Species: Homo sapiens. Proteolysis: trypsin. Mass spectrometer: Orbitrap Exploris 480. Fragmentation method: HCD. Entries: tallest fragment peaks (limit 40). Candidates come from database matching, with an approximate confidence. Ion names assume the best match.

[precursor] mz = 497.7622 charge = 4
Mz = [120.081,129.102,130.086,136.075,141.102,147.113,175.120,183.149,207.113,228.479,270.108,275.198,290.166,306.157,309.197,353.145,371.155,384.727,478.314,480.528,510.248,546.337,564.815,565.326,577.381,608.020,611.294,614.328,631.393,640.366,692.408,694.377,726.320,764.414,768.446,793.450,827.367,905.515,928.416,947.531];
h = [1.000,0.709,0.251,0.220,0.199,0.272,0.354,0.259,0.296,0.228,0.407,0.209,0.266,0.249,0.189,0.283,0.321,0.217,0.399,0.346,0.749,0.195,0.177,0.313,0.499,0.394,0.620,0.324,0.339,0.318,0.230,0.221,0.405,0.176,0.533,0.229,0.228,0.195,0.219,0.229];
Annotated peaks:
y1	175.120
y2	306.157
y4	510.248
y5	611.294
y6	726.320
y7	827.367
y8	928.416
b4	478.314
b5	577.381
b9	947.531
int. PGD	270.108
int. PGDT	371.155
imm F	120.081
Top candidate: KHLVVPGDTITTDTGFMR
Conf.: firm
Other contenders: none found
PTMs: none
Theoretical neutral mass: 1987.0197 Da
Mass error: -0.0 ppm
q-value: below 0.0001
Protein: Exosome complex component RRP4 (EXOSC2, Q13868)
Location: 24-41
Observed mass: 1987.020 Da